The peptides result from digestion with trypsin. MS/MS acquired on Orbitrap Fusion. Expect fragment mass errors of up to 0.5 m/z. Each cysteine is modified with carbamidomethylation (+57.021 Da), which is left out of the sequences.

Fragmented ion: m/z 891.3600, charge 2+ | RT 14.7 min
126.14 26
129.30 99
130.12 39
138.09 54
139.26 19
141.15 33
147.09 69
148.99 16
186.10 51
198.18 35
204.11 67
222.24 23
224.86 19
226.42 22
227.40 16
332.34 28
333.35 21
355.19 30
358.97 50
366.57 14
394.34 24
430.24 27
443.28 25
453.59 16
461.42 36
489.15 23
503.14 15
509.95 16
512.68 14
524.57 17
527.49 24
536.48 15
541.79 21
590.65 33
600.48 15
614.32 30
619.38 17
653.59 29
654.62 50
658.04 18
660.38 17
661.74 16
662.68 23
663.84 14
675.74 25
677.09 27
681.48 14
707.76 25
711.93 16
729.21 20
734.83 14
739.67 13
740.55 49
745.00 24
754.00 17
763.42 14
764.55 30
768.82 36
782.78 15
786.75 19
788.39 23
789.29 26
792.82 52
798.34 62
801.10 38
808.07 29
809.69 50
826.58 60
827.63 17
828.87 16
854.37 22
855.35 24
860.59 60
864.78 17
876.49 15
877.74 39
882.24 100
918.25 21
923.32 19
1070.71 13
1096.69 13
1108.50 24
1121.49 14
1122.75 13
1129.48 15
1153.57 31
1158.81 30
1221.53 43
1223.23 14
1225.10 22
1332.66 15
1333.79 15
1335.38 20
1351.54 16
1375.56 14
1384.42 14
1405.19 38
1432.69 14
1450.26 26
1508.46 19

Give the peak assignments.
mz,ion
147.09,y1 +K
332.34,y3 +GQ
461.42,y4 +E
798.34,y7 +HSL
536.48,y10^2 +GSE
855.35,b8
1121.49,b10 +EH
443.28,y4-H2O
882.24,parent-H2O^2

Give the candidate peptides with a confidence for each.
#1 CNM(ox)SSDGSEHSLEGQK - 90%

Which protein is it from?
Receptor-type tyrosine-protein phosphatase zeta (PTPRZ1, P23471), residues 133 to 148.

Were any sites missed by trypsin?
Missed sites: 0.

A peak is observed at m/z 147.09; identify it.
The annotation at m/z 147.09 is y1, which stands for the last residue (K), charge 1+.

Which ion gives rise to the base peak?
The peak at m/z 882.24 is assigned to parent-H2O^2, which represents the whole peptide after loss of water.